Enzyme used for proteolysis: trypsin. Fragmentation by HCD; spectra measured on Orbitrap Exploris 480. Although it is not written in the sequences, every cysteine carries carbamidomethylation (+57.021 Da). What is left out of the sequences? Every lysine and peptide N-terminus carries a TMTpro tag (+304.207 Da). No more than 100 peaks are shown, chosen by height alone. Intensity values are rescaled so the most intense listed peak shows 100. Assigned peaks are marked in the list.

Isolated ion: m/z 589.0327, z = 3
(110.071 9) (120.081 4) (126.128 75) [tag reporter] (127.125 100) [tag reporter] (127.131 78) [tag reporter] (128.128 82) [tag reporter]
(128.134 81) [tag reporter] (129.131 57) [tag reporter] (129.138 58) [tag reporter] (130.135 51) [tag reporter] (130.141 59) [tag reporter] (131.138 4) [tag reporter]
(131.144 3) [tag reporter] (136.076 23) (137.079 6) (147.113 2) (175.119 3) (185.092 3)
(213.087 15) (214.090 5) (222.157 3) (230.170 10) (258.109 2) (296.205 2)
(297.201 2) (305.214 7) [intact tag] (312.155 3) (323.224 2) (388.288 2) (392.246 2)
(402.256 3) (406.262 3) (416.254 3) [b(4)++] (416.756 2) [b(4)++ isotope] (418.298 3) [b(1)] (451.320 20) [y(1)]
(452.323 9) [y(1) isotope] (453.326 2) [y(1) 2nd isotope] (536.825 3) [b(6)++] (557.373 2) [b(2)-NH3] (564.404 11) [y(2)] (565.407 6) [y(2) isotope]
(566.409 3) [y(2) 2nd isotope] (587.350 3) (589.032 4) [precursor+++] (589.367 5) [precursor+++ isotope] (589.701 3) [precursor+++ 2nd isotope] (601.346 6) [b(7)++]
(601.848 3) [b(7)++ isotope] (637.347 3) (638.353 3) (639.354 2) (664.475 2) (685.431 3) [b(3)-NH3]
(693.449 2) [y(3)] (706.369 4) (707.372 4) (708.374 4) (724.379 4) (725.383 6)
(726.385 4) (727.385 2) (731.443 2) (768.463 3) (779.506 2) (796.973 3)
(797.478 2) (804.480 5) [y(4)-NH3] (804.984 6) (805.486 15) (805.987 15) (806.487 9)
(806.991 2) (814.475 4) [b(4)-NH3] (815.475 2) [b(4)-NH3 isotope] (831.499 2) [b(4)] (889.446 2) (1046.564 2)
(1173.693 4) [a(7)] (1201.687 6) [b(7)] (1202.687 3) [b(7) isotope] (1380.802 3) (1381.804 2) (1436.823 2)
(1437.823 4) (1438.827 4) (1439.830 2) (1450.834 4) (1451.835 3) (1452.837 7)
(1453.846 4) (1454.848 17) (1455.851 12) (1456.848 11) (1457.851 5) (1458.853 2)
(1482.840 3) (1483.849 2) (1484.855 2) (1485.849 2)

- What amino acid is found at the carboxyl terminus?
  The residue is lysine (K).

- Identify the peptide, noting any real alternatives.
  IRQEIQELK
Certainty: 0.99
Alternative assignments: none in contention

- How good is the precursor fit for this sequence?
  m/z calculated: 589.0324. Resulting error: +0.5 ppm.